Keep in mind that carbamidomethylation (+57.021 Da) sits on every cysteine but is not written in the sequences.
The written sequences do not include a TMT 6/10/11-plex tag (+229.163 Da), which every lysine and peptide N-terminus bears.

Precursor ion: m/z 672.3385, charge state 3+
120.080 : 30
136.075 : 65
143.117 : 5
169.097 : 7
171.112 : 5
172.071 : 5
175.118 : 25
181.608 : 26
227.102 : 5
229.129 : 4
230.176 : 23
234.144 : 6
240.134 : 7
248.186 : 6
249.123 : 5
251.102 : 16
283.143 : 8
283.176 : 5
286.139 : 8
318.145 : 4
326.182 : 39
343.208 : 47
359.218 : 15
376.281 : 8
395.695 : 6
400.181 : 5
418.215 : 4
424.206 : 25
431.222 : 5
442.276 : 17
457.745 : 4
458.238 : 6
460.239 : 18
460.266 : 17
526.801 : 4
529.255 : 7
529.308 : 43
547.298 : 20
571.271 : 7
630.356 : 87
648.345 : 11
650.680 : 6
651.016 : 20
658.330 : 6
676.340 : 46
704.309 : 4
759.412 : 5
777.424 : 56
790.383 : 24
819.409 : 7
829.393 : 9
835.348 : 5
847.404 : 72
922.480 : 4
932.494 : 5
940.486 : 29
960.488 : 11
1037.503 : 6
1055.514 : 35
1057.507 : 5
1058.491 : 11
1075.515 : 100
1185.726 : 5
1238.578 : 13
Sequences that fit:
- ETSENGLDYFTSVPAR	confident
Modifications: only the fixed ones | Theoretical neutral mass: 2013.9846 Da | Bonds covered: 14 of 15 | Protein: NADH-quinone oxidoreductase subunit G (nuoG, Q8XCX2) | Location: 787-802 | Protein's organism: Escherichia coli | Cleavage: one end was not made by the enzyme | Stretches of unproven order: P14-A15
Fragment annotation: imm F = 120.08, imm Y = 136.08, internal-GL-CO = 143.12, internal-PA = 169.10, internal-GL = 171.11, internal-NG = 172.07, y1 = 175.12, y2-NH3 = 229.13, internal-FT = 249.12, internal-GLD = 286.14, y3-NH3 = 326.18, y3 = 343.21, b1 = 359.22, internal-NGLD = 400.18, y4 = 442.28, b2 = 460.27, y5 = 529.31, b3 = 547.30, y6 = 630.36, a4 = 648.35, b4-H2O = 658.33, b4 = 676.34, y7-H2O = 759.41, y7 = 777.42, b5 = 790.38, a6 = 819.41, b6-H2O = 829.39, b6 = 847.40, y8-H2O = 922.48, a7 = 932.49, y8 = 940.49, b7 = 960.49, y9-H2O = 1037.50, y9 = 1055.51, b8-H2O = 1057.51, b8-NH3 = 1058.49, b8 = 1075.52, b9 = 1238.58

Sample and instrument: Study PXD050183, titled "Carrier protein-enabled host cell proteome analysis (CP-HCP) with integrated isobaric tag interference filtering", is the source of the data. Material from Escherichia coli was analysed. The sample: strain: DH5-alpha; material: cell lysate digest; medium: LB broth. Digestion: trypsin. Fragmentation was carried out by HCD, with Orbitrap Fusion as the instrument.